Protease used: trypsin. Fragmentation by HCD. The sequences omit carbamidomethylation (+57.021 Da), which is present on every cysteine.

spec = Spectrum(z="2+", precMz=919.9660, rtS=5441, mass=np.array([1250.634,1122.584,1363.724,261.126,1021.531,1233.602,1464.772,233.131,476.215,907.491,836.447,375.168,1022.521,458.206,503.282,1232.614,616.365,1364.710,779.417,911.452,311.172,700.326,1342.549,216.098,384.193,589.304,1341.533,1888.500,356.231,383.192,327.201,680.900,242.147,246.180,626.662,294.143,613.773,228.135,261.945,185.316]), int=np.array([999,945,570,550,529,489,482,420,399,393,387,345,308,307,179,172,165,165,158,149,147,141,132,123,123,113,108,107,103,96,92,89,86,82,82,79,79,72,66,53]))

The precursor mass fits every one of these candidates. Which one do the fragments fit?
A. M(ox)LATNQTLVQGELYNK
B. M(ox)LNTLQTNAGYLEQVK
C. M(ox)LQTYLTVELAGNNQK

Which one? B, M(ox)LNTLQTNAGYLEQVK.

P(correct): 99%
Explained peaks: y(11) at 1250.634; y(10) at 1122.584; y(12) at 1363.724; b(2) at 261.126; y(9) at 1021.531; y(11)-NH3 at 1233.602; y(13) at 1464.772; a(2) at 233.131; b(4) at 476.215; y(8) at 907.491; y(7) at 836.447; b(3) at 375.168; b(4)-H2O at 458.206; y(4) at 503.282; y(11)-H2O at 1232.614; y(5) at 616.365; y(6) at 779.417; precursor-NH3(2+) at 911.452; b(3)-CH4SO at 311.172; b(6)-NH3 at 700.326; int(NT) at 216.098; b(5) at 589.304; y(3)-H2O at 356.231; int(LQ) at 242.147; y(2) at 246.180; int(LN) at 228.135